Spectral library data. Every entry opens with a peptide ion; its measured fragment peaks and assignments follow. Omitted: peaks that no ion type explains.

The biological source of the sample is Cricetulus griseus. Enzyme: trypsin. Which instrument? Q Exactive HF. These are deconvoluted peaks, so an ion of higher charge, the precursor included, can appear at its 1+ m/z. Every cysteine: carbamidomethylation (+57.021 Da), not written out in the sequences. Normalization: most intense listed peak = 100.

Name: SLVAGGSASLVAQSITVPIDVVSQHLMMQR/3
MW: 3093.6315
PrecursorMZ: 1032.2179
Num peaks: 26
173.128 11 a2
175.119 3 y1
186.088 3 int(AGG)
201.123 13 b2
228.135 3 int(VAG)
282.180 6 b3-18
300.191 7 b3
326.171 3 int(PID)
353.219 4 b4-18
371.227 3 b4
425.236 3 int(VPID)
434.219 3 y3
467.260 3 b6-18
565.263 3 y4
625.326 4 b8-18
643.342 3 b8
815.401 6 y6
1030.490 11 y8
1129.551 10 y9
1228.631 9 b14
1343.648 3 y11
1536.777 3 y13-17
1553.791 100 y13
1652.843 7 y14
1753.908 6 y15
1954.002 4 y17
Estimated confidence: high

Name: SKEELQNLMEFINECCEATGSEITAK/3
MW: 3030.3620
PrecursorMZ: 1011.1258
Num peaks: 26
147.113 30 y1
200.139 27 y2-18
201.088 15 int(EA)
201.123 33 y2-17
218.150 47 y2
228.134 23 int(NL)
244.092 20 int(NE)
261.089 27 int(ME)
319.197 59 y3
432.283 29 y4
648.352 29 y6
705.379 85 y7
715.362 30 b6
806.427 89 y8
829.409 16 b7
877.472 100 y9
942.487 28 b8
1006.501 61 y10
1073.522 23 b9
1166.528 68 y11
1202.569 56 b10
1326.569 55 y12
1332.633 20 b11-17
1349.640 36 b11
1455.623 26 y13
1569.649 46 y14
Estimated confidence: high

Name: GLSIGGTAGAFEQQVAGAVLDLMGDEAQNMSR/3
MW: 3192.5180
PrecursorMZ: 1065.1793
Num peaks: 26
171.113 5 b2
175.119 9 y1
200.103 4 int(AQ)
228.134 7 int(QV)
229.118 4 int(LD)
240.135 7 b3-18
258.145 5 b3
262.151 14 y2
299.172 5 int(QVA)
328.186 5 int(VLD)
353.219 6 b4-18
393.191 8 y3
507.235 25 y4
618.264 5 y5-17
635.292 12 y5
639.346 5 b8-18
657.353 4 b8
706.329 28 y6
835.373 35 y7
950.400 25 y8
1007.421 100 y9
1138.460 52 y10
1251.546 17 y11
1366.566 26 y12
1479.662 14 y13
1777.817 4 y17
Estimated confidence: high

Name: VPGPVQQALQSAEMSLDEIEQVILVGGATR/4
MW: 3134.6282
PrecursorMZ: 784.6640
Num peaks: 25
175.118 12 y1
199.180 6 int(IL-28)
201.123 6 int(SL)
227.175 8 int(IL)
245.077 10 int(DE)
288.120 11 int(SAE)
316.151 6 int(SLD)
358.160 8 int(LDE)
404.224 20 y4
444.218 6 y5-17
461.245 100 y5
560.315 58 y6
578.321 7 b6
673.394 58 y7
706.398 13 b7
777.423 49 b8
786.483 53 y8
885.554 10 y9
890.508 69 b9
1013.604 9 y10
1018.558 20 b10
1087.585 57 b11-18
1105.600 20 b11
1142.653 13 y11
1158.626 22 b12-18
Estimated confidence: fairly high